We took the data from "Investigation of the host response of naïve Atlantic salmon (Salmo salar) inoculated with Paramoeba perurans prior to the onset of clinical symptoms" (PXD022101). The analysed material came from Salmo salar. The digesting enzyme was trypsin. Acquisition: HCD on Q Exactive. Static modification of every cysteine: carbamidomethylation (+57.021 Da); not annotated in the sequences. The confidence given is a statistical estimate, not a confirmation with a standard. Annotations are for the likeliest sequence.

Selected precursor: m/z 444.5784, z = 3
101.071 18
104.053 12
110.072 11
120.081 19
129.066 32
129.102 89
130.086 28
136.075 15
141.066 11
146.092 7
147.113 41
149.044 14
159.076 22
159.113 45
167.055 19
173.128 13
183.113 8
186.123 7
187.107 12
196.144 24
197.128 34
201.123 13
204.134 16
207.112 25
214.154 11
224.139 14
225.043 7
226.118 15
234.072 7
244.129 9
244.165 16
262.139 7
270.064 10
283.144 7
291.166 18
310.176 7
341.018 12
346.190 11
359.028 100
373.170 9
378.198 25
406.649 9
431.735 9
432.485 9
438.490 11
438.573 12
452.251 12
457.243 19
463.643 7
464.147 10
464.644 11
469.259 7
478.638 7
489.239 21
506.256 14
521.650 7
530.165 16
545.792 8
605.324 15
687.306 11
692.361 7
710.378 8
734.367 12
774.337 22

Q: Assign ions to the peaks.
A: 129.102 y1-H2O | 147.113 y1 | 130.086 y1-NH3 | 378.198 y4 | 291.166 y3 | 101.071 a1 | 204.134 y2 | 605.324 y6 | 224.139 b2-H2O | 506.256 y5 | 734.367 y7 | 452.251 b4-H2O | 438.573 prec-H2O³⁺ | 187.107 y2-NH3 | 214.154 a2 | 431.735 y8²⁺ | 373.170 internal-DKE | 545.792 y10²⁺ | 710.378 b6-NH3 | 186.123 y2-H2O

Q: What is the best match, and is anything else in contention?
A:
- QLLDKEVQSSGK: confident, 99%

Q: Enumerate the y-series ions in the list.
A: y1, y2, y3, y4, y5, y6, y7, y8 and y10.